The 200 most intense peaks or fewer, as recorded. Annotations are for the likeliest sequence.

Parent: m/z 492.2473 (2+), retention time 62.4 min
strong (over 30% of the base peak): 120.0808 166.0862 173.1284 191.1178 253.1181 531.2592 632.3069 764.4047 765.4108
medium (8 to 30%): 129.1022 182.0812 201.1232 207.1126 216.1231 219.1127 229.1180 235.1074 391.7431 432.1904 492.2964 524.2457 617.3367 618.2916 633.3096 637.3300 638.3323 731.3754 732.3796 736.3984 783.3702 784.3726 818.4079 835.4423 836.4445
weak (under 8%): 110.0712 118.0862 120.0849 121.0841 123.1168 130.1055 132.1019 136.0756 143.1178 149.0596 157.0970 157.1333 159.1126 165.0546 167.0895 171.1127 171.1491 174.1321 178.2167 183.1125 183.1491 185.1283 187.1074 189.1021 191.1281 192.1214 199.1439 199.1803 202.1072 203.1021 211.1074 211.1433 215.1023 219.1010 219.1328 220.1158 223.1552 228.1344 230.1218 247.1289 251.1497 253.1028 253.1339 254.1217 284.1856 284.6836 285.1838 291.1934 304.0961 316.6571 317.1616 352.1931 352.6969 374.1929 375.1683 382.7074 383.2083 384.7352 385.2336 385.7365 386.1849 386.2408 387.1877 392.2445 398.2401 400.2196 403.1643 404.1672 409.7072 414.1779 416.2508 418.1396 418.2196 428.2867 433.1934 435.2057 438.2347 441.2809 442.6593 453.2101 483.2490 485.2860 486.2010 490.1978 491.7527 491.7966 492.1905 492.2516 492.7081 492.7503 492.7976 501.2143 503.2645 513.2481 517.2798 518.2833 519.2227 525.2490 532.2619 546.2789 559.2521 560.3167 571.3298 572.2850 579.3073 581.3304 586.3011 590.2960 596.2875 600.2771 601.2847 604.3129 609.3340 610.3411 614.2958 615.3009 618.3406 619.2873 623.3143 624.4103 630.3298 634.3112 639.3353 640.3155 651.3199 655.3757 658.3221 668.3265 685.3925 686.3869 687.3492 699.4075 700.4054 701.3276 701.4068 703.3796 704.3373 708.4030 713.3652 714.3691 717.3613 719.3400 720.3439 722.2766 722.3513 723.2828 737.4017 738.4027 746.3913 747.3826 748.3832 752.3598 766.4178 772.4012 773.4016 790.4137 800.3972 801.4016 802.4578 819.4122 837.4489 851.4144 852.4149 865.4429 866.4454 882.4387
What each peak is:
- 166.0862: y1
- 253.1181: y2
- 783.3702: y7
- 882.4387: y8
- 201.1232: b2
- 517.2798: b5
- 632.3069: b6
- 316.6571: b6(2+)
- 731.3754: b7
- 818.4079: b8
- 409.7072: b8(2+)
- 235.1074: y2-18
- 183.1125: b2-18
- 614.2958: b6-18
- 713.3652: b7-18
- 800.3972: b8-18
- 173.1284: a2
- 604.3129: a6
- 703.3796: a7
- 790.4137: a8
- 159.1126: internal-VS-28
- 187.1074: internal-VS
- 215.1023: internal-DV
- 304.0961: internal-GMD
- 317.1616: internal-KGM
- 403.1643: internal-GMDV
- 432.1904: internal-KGMD
- 120.0808: immonium F
- 121.0841: immonium F 13C
- 167.0895: y1 13C
- 174.1321: a2 13C
- 254.1217: y2 13C
- 404.1672: internal-GMDV 13C
- 433.1934: internal-KGMD 13C
- 518.2833: b5 13C
- 615.3009: b6-18 13C
- 633.3096: b6 13C
- 634.3112: b6 13C2
- 714.3691: b7-18 13C
- 732.3796: b7 13C
- 784.3726: y7 13C
- 801.4016: b8-18 13C
- 819.4122: b8 13C
Peptide call: TVKGMDVSF
Chance of being right: 0.99
Could also be: none close
Formula: C43H70N10O14S | Calculated mass: 982.4794 Da | Mass error: +0.7 ppm | Intensity explained: 40% | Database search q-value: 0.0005 | Species: Homo sapiens

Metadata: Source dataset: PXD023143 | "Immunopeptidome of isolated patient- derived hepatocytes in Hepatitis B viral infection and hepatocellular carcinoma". Species: Homo sapiens. Experimental condition: extract: HLA-I bound peptides (immunoprecipitation). Enzyme field: none; sample not digested. The instrument in this experiment was Orbitrap Fusion Lumos; ions were fragmented by HCD.